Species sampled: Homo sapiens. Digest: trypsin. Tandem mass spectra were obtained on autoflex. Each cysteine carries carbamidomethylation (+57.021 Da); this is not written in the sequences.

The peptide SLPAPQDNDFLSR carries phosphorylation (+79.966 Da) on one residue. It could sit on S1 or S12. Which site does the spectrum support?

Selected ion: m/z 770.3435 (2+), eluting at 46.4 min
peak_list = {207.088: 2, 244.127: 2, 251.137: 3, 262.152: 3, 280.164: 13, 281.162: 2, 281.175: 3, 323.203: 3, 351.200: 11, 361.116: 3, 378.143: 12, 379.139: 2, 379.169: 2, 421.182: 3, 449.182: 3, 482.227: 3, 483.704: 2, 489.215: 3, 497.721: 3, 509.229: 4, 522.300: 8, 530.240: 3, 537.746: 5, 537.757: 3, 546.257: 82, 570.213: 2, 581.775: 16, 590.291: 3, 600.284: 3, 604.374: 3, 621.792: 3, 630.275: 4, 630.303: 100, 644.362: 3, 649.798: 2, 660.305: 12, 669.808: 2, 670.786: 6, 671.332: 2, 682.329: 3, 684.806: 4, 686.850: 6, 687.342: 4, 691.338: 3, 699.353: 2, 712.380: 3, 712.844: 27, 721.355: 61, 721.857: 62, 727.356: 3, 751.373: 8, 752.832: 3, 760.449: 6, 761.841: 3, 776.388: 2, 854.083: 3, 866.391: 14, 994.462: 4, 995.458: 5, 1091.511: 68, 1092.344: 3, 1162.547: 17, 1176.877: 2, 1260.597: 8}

The modification must be on S1, not on S12, to fit y9^2 at 546.257, y11^2 at 630.303 and y9 at 1091.511. The modification is on S1: S(ph)LPAPQDNDFLSR.

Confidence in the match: 0.99
Peak annotations: 262.152 [y2] | 522.300 [y4] | 751.373 [y6] | 866.391 [y7] | 994.462 [y8] | 1091.511 [y9] | 546.257 [y9^2] | 1162.547 [y10] | 581.775 [y10^2] | 630.303 [y11^2] | 686.850 [y12^2] | 378.143 [b3] | 449.182 [b4] | 489.215 [y8-17^2] | 537.746 [y9-17^2] | 621.792 [y11-17^2] | 280.164 [b3-98] | 351.200 [b4-98] | 691.338 [b7-98] | 421.182 [a4] | 721.355 [precursor-98^2] | 761.841 [precursor-17^2] | 570.213 [PQDND internal] | 721.857 [precursor-98^2 13C] | 995.458 [y8 13C]